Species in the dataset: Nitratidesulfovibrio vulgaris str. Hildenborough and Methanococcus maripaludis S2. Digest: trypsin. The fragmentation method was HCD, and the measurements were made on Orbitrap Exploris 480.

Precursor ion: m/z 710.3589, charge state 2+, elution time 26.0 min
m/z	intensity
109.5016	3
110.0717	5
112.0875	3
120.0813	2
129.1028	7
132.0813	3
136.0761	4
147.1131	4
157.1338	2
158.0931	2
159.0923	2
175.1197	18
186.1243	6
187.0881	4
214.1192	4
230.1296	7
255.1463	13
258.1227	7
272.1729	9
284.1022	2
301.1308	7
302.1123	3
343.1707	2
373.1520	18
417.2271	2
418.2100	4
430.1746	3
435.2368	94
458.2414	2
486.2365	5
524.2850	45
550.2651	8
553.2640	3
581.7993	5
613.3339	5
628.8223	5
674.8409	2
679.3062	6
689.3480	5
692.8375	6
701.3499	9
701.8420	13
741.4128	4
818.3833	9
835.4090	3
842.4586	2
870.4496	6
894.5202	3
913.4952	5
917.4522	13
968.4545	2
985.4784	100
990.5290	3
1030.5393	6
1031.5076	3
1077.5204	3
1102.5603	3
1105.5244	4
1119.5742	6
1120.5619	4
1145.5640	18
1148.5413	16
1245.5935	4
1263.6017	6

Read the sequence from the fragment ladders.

The neutral mass calculated from the precursor m/z 710.3589 and charge 2+ is 1418.703 Da.

y ions, from the C-terminus, starting at water plus a proton (19.018):
y1 175.1197: +156.1019 = R
y2 272.1729: +97.0532 = P
y3 435.2368: +163.0639 = Y
y4 550.2651: +115.0283 = D
y5 679.3062: +129.0411 = E
y6 835.4090: +156.1028 = R
End of the y ladder to MH+: 584.30 = a gap, not read here

b series read N-terminus first; origin at a proton (1.007):
b2 258.1227: +257.1154 = maybe A + W, or E + Q; order not shown
b3 373.1520: +115.0293 = D
b4 486.2365: +113.0845 = L/I
b6 741.4128: +255.1763 = maybe R + V; order not shown
b7 870.4496: +129.0368 = E
b8 985.4784: +115.0288 = D
b9 1148.5413: +163.0629 = Y
b10 1245.5935: +97.0522 = P
Spacing between the final b ion and MH+ minus water: 156.11 = R

Across the two ladders, b 486.2365 to the complement of y 835.4090: 99.07 = V

Putting the steps together: <gap 257.1154>DLVREDYPR. This is not a full sequence. Each L may be isoleucine.

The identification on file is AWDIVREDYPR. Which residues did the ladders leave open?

The gap of 257.1154 is AW, calculated 257.116.
Peptide mass: 1418.694 Da (calculated).

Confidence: confident, 99%
Ion assignments: 112.0875 -> R-NH3 immonium, 136.0761 -> Y immonium, 158.0931 -> y1-NH3, 159.0923 -> W immonium, 175.1197 -> y1, 230.1296 -> a2, 255.1463 -> y2-NH3, 258.1227 -> b2, 272.1729 -> y2, 302.1123 -> int. WD, 373.1520 -> b3, 417.2271 -> y3-H2O, 418.2100 -> y6²⁺, 435.2368 -> y3, 458.2414 -> a4, 486.2365 -> b4, 524.2850 -> y8²⁺, 550.2651 -> y4, 581.7993 -> y9²⁺, 674.8409 -> y10²⁺, 679.3062 -> y5, 701.3499 -> parent-H2O²⁺, 701.8420 -> parent-NH3²⁺, 741.4128 -> b6, 818.3833 -> y6-NH3, 835.4090 -> y6, 842.4586 -> a7, 870.4496 -> b7, 917.4522 -> y7-NH3, 968.4545 -> b8-NH3, 985.4784 -> b8, 1030.5393 -> y8-NH3, 1145.5640 -> y9-NH3, 1148.5413 -> b9, 1245.5935 -> b10